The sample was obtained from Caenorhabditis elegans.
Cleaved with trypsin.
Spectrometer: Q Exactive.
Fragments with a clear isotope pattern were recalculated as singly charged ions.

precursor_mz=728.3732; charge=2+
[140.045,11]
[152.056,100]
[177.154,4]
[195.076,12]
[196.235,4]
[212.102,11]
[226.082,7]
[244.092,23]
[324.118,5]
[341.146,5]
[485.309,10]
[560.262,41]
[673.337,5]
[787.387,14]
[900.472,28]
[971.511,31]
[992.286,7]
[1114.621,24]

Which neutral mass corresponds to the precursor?
1454.732 Da, from (m/z − 1.00728) × 2.

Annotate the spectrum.
560.262,y4
673.337,y5 +L
787.387,y6 +N
900.472,y7 +I
971.511,y8 +A
244.092,b2 +EN
226.082,b2-18

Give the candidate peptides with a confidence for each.
ENLQAINLPQC[Carbamidomethyl]R
Assignment confidence: near certain

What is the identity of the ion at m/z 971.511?
At m/z 971.511 the ion is y8, which denotes the last 8 residues (AINLPQCR), charge 1+.

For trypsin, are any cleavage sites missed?
No, none.

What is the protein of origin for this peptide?
Putative folylpolyglutamate synthase (F25B5.6, Q09509), residues 61 to 72.

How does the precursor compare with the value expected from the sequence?
Theory gives m/z 728.3723; the error is then +1.3 ppm.